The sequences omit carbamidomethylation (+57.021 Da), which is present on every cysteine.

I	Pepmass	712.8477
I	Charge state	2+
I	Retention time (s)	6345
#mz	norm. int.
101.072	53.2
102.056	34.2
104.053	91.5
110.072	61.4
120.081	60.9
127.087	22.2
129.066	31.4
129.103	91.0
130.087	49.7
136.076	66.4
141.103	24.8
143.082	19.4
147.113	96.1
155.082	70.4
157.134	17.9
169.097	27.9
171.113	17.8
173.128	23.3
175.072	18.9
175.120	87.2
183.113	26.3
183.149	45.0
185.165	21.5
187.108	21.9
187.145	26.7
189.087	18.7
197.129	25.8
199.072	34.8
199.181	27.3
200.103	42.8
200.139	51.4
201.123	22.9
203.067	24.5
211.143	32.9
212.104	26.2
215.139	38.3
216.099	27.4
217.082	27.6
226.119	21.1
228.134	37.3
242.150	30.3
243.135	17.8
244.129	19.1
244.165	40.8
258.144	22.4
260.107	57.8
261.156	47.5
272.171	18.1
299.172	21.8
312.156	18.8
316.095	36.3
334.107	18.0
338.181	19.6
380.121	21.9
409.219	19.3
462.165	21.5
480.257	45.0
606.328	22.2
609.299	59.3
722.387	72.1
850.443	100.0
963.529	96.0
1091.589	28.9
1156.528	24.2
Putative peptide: DSMQLQLEAAYR
Confidence in the match: very strong, 99%
PTMs: none
Molecular formula: C60H97N17O21S
Monoisotopic mass: 1423.6766 Da
Error: +3.0 ppm
Share of listed intensity explained: 36%
Bonds covered: 10 of 11
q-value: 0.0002
From protein: ATP synthase F(0) complex subunit B1, mitochondrial (asb-1, Q20053)
Precursor neutral mass: 1423.681 Da
Interpreted peaks: 175.120 y1; 338.181 y2; 409.219 y3; 480.257 y4; 609.299 y5; 722.387 y6; 850.443 y7; 963.529 y8; 1091.589 y9; 203.067 b2; 334.107 b3; 462.165 b4; 316.095 b3-H2O; 175.072 a2; 101.072 Q immonium; 102.056 E immonium; 104.053 M immonium; 136.076 Y immonium

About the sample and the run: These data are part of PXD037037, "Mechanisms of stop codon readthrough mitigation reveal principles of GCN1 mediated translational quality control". Species listed for the study: Caenorhabditis elegans and Homo sapiens. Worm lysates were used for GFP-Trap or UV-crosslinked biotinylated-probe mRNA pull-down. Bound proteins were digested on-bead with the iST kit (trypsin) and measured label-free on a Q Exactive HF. The digest was prepared with trypsin. Tandem mass spectra were obtained on Q Exactive HF by means of HCD fragmentation.